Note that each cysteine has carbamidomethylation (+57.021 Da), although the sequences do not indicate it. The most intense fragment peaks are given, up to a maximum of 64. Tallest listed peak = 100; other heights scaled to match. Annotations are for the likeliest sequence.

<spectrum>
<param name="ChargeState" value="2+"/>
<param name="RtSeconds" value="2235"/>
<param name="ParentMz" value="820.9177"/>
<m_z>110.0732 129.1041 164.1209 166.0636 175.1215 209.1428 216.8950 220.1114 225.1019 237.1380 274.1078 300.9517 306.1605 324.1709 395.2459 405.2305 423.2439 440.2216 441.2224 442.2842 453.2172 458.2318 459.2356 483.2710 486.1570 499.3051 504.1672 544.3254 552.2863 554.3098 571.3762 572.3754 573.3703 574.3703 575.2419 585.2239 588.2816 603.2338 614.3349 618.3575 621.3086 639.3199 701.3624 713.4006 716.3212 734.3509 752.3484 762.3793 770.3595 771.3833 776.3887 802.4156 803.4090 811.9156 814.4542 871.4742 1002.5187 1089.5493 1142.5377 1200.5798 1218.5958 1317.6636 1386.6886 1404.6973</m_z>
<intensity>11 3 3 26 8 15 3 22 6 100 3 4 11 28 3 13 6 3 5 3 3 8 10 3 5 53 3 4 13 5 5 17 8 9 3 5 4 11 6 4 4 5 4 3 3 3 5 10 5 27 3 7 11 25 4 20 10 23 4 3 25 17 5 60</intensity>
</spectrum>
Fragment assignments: y(1) at 175.1215 | y(4) at 442.2842 | y(5) at 499.3051 | y(6) at 614.3349 | y(7) at 713.4006 | y(8) at 814.4542 | y(9) at 871.4742 | y(10) at 1002.5187 | y(11) at 1089.5493 | y(12) at 1218.5958 | y(13) at 1317.6636 | y(14) at 1404.6973 | y(15)++ at 771.3833 | b(2) at 237.1380 | b(3) at 324.1709 | b(4) at 423.2439 | b(5) at 552.2863 | b(6) at 639.3199 | b(7) at 770.3595 | b(11) at 1142.5377 | y(12)-H2O at 1200.5798 | y(14)-H2O at 1386.6886 | y(15)-H2O++ at 762.3793 | b(3)-H2O at 306.1605 | b(4)-H2O at 405.2305 | b(6)-H2O at 621.3086 | b(7)-H2O at 752.3484 | a(2) at 209.1428 | a(4) at 395.2459 | parent-H2O++ at 811.9156 | internal HS at 225.1019 | internal HSVE at 453.2172 | immonium H at 110.0732
Proposed peptide: VHSVESMGTVDGPGIR (99%)
Chemical formula: C68H113N21O24S | Theoretical neutral mass: 1639.7988 Da | Protein: Pyruvate formate-lyase-activating enzyme (pflA, A0A1D2L398) | Protein positions: 9-24 | Neutral mass: 1639.821 Da

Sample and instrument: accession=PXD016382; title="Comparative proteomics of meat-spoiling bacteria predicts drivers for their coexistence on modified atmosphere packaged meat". Sample details: material: bacterial cells; medium: meat simulation medium; time: exponential growth phase. Peptides were generated by digestion with trypsin. The fragmentation method was HCD, and the measurements were made on Q Exactive HF-X.